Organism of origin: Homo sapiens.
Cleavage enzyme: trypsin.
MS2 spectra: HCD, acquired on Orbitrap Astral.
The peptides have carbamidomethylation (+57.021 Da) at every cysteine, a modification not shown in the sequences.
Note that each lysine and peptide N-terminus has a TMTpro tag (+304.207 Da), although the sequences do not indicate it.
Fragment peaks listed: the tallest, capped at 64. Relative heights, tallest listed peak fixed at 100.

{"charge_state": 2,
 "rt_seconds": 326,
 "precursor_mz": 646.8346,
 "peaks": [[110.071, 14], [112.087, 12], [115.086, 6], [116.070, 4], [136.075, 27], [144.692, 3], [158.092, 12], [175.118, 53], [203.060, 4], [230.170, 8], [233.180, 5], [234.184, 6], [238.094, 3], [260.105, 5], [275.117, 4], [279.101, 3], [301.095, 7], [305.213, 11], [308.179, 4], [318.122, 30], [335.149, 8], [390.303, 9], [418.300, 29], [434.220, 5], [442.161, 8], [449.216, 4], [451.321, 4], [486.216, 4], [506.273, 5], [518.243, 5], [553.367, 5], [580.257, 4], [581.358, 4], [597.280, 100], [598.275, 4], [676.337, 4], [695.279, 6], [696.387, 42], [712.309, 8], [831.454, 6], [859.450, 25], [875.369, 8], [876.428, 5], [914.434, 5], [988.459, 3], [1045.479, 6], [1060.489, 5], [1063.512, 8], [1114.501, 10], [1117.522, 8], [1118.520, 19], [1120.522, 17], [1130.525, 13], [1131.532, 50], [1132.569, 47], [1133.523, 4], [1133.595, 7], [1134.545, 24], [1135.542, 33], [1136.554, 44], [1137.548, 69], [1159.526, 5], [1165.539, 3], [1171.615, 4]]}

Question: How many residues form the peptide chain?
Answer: A total of 7 residues.

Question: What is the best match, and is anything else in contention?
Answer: LYDYVCR (0.99)

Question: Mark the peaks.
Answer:
immonium R-NH3 112.087
immonium Y 136.075
y1-NH3 158.092
y1 175.118
internal VC 260.105
cleaved tag 305.213
y2-NH3 318.122
y2 335.149
a1 390.303
b1 418.300
y3 434.220
internal YDY 442.161
a2 553.367
y4-NH3 580.257
b2 581.358
y4 597.280
y5-NH3 695.279
b3 696.387
y5 712.309
a4 831.454
b4 859.450
y6 875.369

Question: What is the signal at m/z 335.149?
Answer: m/z 335.149 corresponds to y2, i.e. the last 2 residues (CR), charge 1+.